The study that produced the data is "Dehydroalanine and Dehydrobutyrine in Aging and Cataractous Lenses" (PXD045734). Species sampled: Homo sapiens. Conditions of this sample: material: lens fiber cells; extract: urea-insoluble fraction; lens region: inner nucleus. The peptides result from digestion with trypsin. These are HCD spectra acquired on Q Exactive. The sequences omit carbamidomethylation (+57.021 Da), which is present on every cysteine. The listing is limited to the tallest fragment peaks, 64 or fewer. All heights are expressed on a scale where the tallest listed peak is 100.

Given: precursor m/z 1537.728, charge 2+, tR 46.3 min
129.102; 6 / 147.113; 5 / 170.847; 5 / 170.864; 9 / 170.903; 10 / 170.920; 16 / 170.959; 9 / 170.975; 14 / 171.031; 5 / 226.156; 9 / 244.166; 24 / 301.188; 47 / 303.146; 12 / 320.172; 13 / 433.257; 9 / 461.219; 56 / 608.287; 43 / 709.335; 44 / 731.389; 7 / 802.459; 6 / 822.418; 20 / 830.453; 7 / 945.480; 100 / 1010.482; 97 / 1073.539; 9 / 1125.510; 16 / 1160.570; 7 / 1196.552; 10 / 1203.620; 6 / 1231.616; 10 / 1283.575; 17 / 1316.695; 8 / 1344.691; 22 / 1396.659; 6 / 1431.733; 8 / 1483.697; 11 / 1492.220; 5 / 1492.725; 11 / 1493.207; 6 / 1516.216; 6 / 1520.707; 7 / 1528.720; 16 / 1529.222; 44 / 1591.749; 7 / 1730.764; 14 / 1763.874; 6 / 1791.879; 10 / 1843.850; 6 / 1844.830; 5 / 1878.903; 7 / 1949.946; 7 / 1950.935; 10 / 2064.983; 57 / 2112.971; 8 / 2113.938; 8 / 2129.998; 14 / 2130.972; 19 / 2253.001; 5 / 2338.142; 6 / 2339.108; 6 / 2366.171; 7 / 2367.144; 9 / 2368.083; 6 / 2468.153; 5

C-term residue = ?
Lysine, written K.

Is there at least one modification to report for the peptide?
No, none to report.

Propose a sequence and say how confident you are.
YRLPSNVDQSALSCSLSADGMLTFCGPK (99%)

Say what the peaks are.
{"129.102": "y1-H2O", "147.113": "y1", "226.156": "y2-H2O", "244.166": "y2", "301.188": "y3", "303.146": "b2-NH3", "320.172": "b2", "433.257": "b3", "461.219": "y4", "608.287": "y5", "709.335": "y6", "731.389": "b6", "802.459": "a7", "822.418": "y7", "830.453": "b7", "945.480": "b8", "1010.482": "y9", "1073.539": "b9", "1125.510": "y10", "1160.570": "b10", "1196.552": "y11", "1203.620": "a11", "1231.616": "b11", "1283.575": "y12", "1316.695": "a12", "1344.691": "b12", "1396.659": "y13", "1431.733": "b13", "1483.697": "y14", "1528.720": "precursor-H2O^2", "1529.222": "precursor-NH3^2", "1591.749": "b14", "1730.764": "y16", "1763.874": "a16", "1791.879": "b16", "1843.850": "y17", "1878.903": "b17", "1949.946": "b18", "1950.935": "b18 13C", "2064.983": "b19"}

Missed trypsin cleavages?
n = 1; after R2.

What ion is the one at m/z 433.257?
That peak, m/z 433.257, is b3: the first 3 residues (YRL), charge 1+.

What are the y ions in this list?
y1, y2, y3, y4, y5, y6, y7, y9, y10, y11, y12, y13, y14, y16 and y17.